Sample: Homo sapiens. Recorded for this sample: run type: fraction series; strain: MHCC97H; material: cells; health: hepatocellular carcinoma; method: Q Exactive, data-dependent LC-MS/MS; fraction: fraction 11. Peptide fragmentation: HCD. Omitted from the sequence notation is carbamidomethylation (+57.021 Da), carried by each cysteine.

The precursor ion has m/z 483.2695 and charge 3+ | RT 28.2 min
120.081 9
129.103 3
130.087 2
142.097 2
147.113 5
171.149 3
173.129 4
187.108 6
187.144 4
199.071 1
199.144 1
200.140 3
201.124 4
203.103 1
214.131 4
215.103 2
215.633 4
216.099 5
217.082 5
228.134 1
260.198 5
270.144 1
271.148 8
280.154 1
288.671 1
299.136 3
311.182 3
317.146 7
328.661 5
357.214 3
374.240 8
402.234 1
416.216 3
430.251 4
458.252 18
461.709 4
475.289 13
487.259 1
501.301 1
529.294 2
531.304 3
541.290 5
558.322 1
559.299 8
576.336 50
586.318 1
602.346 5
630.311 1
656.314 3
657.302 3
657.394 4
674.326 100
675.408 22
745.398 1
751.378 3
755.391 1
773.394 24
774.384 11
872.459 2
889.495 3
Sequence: RGPFTDVVTTNLK, probability 99%
Modifications: none; Formula: C64H106N18O20; Theoretical neutral mass: 1446.7831 Da; Error: +2.5 ppm; Share of listed intensity explained: 89%; Backbone bonds with an ion: 11 of 12; Source protein: Vesicle-associated membrane protein-associated protein B/C (VAPB, O95292); Residues: 19-31; Protein's organism: Homo sapiens; Neutral mass: 1446.787 Da
Labelled peaks:
mz,ion
147.113,y1
260.198,y2
374.240,y3
475.289,y4
576.336,y5
288.671,y5^2
675.408,y6
889.495,y8
214.131,b2
311.182,b3
458.252,b4
559.299,b5
280.154,b5^2
674.326,b6
773.394,b7
872.459,b8
487.259,b9^2
129.103,y1-H2O
130.087,y1-NH3
357.214,y3-NH3
558.322,y5-H2O
657.394,y6-H2O
541.290,b5-H2O
271.148,b5-H2O^2
656.314,b6-H2O
657.302,b6-NH3
328.661,b6-H2O^2
755.391,b7-H2O
531.304,a5
745.398,a7
171.149,int. VV-CO
173.129,int. VT-CO
187.108,int. DV-CO
199.071,int. TD-H2O
199.144,int. VV
200.140,int. NL-CO
201.124,int. VT
203.103,int. TT
215.103,int. DV
216.099,int. TN
217.082,int. TD
228.134,int. NL
299.136,int. TTN-H2O
317.146,int. TTN
416.216,int. VTTN
120.081,imm(F)